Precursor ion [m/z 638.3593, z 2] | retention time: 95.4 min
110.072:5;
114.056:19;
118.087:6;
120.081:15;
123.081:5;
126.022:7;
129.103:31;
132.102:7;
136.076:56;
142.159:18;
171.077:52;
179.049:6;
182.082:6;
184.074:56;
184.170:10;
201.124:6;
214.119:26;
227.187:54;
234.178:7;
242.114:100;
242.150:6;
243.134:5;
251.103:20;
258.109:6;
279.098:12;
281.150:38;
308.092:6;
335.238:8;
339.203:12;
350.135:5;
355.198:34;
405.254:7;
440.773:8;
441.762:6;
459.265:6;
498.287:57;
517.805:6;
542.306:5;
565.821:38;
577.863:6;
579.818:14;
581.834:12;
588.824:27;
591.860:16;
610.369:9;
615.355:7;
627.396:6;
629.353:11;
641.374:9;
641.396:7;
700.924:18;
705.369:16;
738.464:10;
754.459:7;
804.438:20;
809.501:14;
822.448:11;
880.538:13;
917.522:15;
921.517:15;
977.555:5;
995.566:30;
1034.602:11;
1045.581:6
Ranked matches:
1. (ac)-AGALVRKAADYV (prob. 99%)
Mods: acetylation on the N-terminus; Chemical formula: C57H94N16O17; Theoretical neutral mass: 1274.6983 Da; Precursor error: +4.5 ppm; Matched intensity: 58%; Bonds covered: 11 of 11; Order taken from the database: none
Assigned peaks:
110.072:5 unassigned;
114.056:19 b1;
118.087:6 y1;
120.081:15 unassigned;
123.081:5 unassigned;
126.022:7 unassigned;
129.103:31 unassigned;
132.102:7 unassigned;
136.076:56 imm(Y);
142.159:18 unassigned;
171.077:52 b2;
179.049:6 unassigned;
182.082:6 unassigned;
184.074:56 unassigned;
184.170:10 unassigned;
201.124:6 unassigned;
214.119:26 a3;
227.187:54 unassigned;
234.178:7 unassigned;
242.114:100 b3;
242.150:6 GAL internal;
243.134:5 unassigned;
251.103:20 DY-CO internal;
258.109:6 AAD internal;
279.098:12 DY internal;
281.150:38 y2;
308.092:6 unassigned;
335.238:8 unassigned;
339.203:12 unassigned;
350.135:5 ADY internal;
355.198:34 b4;
405.254:7 b8++;
440.773:8 b9++;
441.762:6 unassigned;
459.265:6 unassigned;
498.287:57 b10++;
517.805:6 y9++;
542.306:5 unassigned;
565.821:38 unassigned;
577.863:6 unassigned;
579.818:14 b11++;
581.834:12 y11++;
588.824:27 unassigned;
591.860:16 unassigned;
610.369:9 b6;
615.355:7 unassigned;
627.396:6 unassigned;
629.353:11 precursor-H2O++;
641.374:9 unassigned;
641.396:7 unassigned;
700.924:18 unassigned;
705.369:16 unassigned;
738.464:10 b7;
754.459:7 unassigned;
804.438:20 y7-H2O;
809.501:14 b8;
822.448:11 y7;
880.538:13 b9;
917.522:15 unassigned;
921.517:15 y8;
977.555:5 b10-H2O;
995.566:30 b10;
1034.602:11 y9;
1045.581:6 unassigned

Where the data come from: Source organism: Mus musculus. Data were acquired on peptides that had not been treated with a protease. Dissociation method: HCD.